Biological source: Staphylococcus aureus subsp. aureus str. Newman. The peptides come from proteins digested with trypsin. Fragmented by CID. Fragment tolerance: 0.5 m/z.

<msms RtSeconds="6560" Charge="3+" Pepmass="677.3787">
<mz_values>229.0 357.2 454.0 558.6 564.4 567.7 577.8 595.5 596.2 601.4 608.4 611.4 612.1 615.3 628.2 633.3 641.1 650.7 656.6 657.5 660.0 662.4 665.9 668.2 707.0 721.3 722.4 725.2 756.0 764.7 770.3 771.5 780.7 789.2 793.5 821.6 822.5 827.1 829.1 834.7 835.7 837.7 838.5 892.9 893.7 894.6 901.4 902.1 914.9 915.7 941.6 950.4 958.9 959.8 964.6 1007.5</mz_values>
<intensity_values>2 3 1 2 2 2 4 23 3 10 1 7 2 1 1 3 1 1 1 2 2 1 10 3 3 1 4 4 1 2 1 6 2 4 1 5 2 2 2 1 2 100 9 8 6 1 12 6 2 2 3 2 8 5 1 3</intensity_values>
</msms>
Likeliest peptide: LDQPQNISIDK[+8.0142]INQFLK[+8.0142] [99%]
PTMs: a heavy SILAC label on K11 and a heavy SILAC label on K17 | Chemical formula: C78[13C]12H148N20[15N]4O28 | Theoretical neutral mass: 2029.1179 Da | Bonds covered: 6 of 16 | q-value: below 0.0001 | Neutral mass: 2029.114 Da | Residues the ladder does not order: N6-I7, S8-K17
Matched peaks:
mz,ion
611.4,y10^2
725.2,y12^2
789.2,y13^2
837.7,y14^2
901.4,y15^2
601.4,y15^3
958.9,y16^2
357.2,b3
595.5,y15-18^3
564.4,b5-18
892.9,y15-17^2 or y15-18^2